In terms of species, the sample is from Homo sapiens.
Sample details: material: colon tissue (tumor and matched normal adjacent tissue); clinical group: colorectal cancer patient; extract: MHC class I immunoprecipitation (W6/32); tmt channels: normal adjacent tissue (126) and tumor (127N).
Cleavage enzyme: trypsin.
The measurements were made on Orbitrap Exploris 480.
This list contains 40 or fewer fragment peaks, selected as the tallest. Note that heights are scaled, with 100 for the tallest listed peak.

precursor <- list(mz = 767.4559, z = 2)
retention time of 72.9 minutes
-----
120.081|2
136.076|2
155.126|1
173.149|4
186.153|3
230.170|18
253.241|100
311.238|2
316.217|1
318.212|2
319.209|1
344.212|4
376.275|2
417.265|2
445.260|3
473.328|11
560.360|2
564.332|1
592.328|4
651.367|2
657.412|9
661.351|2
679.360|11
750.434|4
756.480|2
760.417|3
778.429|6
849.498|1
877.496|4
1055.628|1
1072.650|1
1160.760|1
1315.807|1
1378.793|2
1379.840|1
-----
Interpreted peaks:
| m/z | ion |
|---|---|
| 120.081 | F immonium |
| 230.170 | whole tag |
| 316.217 | a1 |
| 344.212 | b1 |
| 376.275 | y1 |
| 417.265 | a2 |
| 445.260 | b2 |
| 473.328 | y2 |
| 560.360 | y3 |
| 564.332 | a3 |
| 592.328 | b3 |
| 651.367 | a4 |
| 657.412 | y4 |
| 661.351 | b4-H2O |
| 679.360 | b4 |
| 750.434 | a5 |
| 756.480 | y5 |
| 760.417 | b5-H2O |
| 778.429 | b5 |
| 849.498 | a6 |
| 877.496 | b6 |
Peptide call: (+229.16)-NTFSVVPSPK(+229.16)
Match confidence: confident, 99%
Modifications: a TMT 6/10/11-plex tag on the N-terminus and a TMT 6/10/11-plex tag on K10; Theoretical neutral mass: 1532.8968 Da; Precursor mass error: +0.3 ppm; Share of listed intensity explained: 43%; Precursor neutral mass: 1532.897 Da; Cleavage: one end was not made by the enzyme; Order not fixed by the main ion series: none